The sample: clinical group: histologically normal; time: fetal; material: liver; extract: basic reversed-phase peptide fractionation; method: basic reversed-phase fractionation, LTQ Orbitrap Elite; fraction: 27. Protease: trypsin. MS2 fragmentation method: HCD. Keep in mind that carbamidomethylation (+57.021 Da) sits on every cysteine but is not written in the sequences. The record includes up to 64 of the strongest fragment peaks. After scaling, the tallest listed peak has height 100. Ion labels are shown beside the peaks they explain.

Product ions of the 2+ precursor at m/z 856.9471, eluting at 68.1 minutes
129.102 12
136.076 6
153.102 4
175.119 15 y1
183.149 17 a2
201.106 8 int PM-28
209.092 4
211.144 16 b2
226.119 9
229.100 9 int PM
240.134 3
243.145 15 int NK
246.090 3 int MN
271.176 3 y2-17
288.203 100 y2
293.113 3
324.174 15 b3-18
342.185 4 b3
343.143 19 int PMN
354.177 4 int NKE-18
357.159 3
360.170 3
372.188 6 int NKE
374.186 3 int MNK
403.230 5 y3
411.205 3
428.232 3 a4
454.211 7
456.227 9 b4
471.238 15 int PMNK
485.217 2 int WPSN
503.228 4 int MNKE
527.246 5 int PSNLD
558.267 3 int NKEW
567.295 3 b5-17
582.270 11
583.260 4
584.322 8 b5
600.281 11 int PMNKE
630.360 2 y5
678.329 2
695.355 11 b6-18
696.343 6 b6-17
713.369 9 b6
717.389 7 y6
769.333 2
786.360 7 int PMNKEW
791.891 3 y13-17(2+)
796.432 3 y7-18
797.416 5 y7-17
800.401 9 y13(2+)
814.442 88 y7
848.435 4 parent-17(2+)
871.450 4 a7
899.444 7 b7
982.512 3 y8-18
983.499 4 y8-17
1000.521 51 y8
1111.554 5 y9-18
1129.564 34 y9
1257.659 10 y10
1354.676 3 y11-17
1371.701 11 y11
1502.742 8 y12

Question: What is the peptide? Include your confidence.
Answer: LPMNKEWPSNLDLR
Reliability: 99%

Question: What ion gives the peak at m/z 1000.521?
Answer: Ion y8 is the peak at m/z 1000.521: the last 8 residues (WPSNLDLR), charge 1+.